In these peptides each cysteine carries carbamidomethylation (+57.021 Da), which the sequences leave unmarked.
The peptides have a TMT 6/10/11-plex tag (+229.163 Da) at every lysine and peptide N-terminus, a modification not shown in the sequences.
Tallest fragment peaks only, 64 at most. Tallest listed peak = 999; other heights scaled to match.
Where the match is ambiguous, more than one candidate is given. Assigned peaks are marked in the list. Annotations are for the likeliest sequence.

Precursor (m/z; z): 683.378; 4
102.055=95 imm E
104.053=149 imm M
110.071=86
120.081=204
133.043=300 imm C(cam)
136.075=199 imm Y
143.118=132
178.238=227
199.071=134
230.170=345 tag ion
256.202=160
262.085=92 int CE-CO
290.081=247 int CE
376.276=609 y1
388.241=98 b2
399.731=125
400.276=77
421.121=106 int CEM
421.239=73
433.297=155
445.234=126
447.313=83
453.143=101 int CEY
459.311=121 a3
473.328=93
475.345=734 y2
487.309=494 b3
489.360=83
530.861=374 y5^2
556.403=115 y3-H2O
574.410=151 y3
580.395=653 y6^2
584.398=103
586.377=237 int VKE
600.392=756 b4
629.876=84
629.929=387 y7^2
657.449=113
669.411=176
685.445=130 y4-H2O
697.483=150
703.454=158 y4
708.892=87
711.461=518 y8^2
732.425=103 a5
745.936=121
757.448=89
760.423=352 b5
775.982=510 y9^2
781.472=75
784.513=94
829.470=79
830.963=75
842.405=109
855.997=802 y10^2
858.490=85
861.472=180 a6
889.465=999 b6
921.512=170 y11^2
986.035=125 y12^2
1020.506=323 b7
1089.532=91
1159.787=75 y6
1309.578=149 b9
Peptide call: ASVLCEMCEYVVKEVVK, probability 99%
Formula: C112[13C]12H207N24[15N]3O34S3
Calculated mass: 2729.4775 Da
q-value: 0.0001
Protein: Prosaposin (PSAP, A0ABI7YHN0)
Protein's organism: Felis catus
Observed mass: 2729.483 Da
Stretches of unproven order: A1-S2

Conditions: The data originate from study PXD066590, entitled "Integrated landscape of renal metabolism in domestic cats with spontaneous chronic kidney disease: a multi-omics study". Sample organism: Felis catus. Protein cleavage by trypsin. Note that the instrument was Orbitrap Fusion Lumos.